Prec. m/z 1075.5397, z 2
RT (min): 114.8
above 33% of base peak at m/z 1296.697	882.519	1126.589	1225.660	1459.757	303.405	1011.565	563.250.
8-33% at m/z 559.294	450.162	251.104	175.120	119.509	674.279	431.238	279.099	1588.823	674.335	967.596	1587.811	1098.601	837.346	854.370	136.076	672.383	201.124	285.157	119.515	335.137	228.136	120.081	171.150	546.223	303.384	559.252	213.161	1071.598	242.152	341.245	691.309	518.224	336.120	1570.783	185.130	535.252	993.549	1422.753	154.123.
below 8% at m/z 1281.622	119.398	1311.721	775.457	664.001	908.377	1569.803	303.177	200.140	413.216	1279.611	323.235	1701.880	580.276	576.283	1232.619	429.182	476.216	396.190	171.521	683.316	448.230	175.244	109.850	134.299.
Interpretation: DYGNLQYAVDEPLLQQQR
Conf.: 90%
Could also be: none found
Modified residues: none
Monoisotopic mass: 2149.0440 Da
Precursor error: +9.7 ppm
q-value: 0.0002
Residues the ladder does not order: D1-Y2, P12-L13
Labelled peaks:
y(1): 175.120
y(2): 303.177
y(3): 431.238
y(4): 559.294
y(5): 672.383
y(7): 882.519
y(8): 1011.565
y(9): 1126.589
y(10): 1225.660
y(11): 1296.697
y(12): 1459.757
y(13): 1587.811
b(2): 279.099
b(3): 336.120
b(4): 450.162
b(5): 563.250
b(6): 691.309
b(7): 854.370
y(8)-18: 993.549
y(13)-18: 1569.803
y(13)-17: 1570.783
b(5)-17: 546.223
b(6)-17: 674.279
b(7)-17: 837.346
b(8)-17: 908.377
a(2): 251.104
a(5): 535.252
NL-28 internal: 200.140
NL internal: 228.136
LQ internal: 242.152
GNL internal: 285.157
YGN internal: 335.137
GNLQ internal: 413.216
immonium Y: 136.076
y(13) isotope: 1588.823

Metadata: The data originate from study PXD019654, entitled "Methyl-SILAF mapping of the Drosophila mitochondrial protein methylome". The biological material was derived from Drosophila melanogaster. The proteins underwent trypsin digestion. Fragmentation type: HCD.